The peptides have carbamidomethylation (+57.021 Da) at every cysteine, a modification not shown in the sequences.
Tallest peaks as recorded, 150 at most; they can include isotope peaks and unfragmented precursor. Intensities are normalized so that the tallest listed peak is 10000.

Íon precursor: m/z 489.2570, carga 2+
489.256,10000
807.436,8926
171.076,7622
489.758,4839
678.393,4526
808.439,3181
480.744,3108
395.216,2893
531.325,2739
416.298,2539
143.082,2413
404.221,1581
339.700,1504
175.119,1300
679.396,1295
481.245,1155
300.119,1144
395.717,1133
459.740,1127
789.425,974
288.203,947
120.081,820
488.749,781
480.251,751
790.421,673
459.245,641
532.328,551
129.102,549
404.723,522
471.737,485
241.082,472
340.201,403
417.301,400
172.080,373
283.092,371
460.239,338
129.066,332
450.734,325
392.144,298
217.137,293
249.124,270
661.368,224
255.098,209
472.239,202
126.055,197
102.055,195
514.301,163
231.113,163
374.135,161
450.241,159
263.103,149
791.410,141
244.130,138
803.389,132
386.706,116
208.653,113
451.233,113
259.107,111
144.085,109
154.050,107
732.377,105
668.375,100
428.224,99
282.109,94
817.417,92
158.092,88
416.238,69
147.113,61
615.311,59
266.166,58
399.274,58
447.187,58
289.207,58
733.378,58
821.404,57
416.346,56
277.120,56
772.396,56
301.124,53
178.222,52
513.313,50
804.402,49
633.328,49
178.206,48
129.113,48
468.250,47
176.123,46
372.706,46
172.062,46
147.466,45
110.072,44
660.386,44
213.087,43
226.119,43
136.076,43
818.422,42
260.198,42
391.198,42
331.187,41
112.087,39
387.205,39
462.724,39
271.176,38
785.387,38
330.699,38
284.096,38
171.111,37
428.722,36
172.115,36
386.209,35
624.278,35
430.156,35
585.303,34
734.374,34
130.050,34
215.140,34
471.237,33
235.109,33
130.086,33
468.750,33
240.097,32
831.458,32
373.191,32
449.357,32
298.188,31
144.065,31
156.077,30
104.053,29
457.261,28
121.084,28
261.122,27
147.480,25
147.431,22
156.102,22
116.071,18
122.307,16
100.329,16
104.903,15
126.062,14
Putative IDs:
1. (ac)-QEFDKLR	likely, 80%
Peak annotations:
- 175.12: y1
- 288.20: y2
- 416.30: y3
- 531.33: y4
- 266.17: y4(2+)
- 678.39: y5
- 339.70: y5(2+)
- 807.44: y6
- 404.22: y6(2+)
- 171.08: b1
- 300.12: b2
- 447.19: b3
- 803.39: b6
- 158.09: y1-17
- 271.18: y2-17
- 399.27: y3-17
- 513.31: y4-18
- 514.30: y4-17
- 660.39: y5-18
- 661.37: y5-17
- 331.19: y5-17(2+)
- 789.43: y6-18
- 395.22: y6-18(2+)
- 282.11: b2-18
- 283.09: b2-17
- 430.16: b3-17
- 785.39: b6-18
- 143.08: a1
- 480.25: precursor-18(2+)
- 480.74: precursor-17(2+)
- 489.26: precursor(2+)
- 235.11: int. FD-28
- 244.13: int. DK
- 249.12: int. EF-28
- 259.11: int. EF-18
- 263.10: int. FD
- 277.12: int. EF
- 374.14: int. EFD-18
- 391.20: int. FDK
- 392.14: int. EFD
- 102.06: imm. E
- 112.09: imm. R-17
- 120.08: imm. F
- 129.11: imm. R
- 121.08: imm. F iso1
- 144.09: a1 iso1
- 172.08: b1 iso1
- 176.12: y1 iso1
- 284.10: b2-17 iso1
- 289.21: y2 iso1
- 301.12: b2 iso1
- 340.20: y5(2+) iso1
- 395.72: y6-18(2+) iso1
- 404.72: y6(2+) iso1
- 417.30: y3 iso1
- 481.25: precursor-17(2+) iso1
- 489.76: precursor(2+) iso1
- 532.33: y4 iso1
- 679.40: y5 iso1
- 808.44: y6 iso1

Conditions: Sample conditions: run type: standard; material: synthetic tryptic peptide pool. Acquisition details: instrument Orbitrap Fusion ETD, fragmentation HCD. Source: synthetic peptides.